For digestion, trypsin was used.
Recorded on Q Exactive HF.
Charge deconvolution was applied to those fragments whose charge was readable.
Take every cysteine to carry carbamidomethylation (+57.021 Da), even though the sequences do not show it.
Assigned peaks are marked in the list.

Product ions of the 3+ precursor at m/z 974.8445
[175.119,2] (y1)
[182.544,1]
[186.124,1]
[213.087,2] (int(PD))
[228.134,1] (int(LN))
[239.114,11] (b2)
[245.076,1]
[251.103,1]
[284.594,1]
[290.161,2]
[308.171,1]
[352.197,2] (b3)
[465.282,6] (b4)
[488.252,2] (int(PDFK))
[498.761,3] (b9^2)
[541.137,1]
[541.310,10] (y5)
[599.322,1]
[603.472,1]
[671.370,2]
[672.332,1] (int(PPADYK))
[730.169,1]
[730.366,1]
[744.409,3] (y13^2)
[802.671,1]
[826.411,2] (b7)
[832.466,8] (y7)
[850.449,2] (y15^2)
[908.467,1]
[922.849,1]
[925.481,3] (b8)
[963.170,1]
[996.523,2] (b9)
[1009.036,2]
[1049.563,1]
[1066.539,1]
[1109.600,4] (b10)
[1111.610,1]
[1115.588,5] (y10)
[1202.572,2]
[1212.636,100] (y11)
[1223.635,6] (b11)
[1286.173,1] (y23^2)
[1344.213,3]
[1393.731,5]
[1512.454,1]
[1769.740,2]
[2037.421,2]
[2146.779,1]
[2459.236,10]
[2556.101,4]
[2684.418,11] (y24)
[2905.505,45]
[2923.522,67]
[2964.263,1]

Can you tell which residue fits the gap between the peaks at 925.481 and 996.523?
That is a gap of 71.042, so it matches alanine (A) (residue mass 71.037).

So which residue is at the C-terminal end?
R (arginine).

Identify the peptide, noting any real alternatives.
HTLITEMVALNPDFKPPADYKPPATR 0.99

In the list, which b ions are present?
b2, b3, b4, b7, b8, b9, b10 and b11.

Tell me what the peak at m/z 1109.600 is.
m/z 1109.600 corresponds to b10, i.e. the first 10 residues (HTLITEMVAL), charge 1+.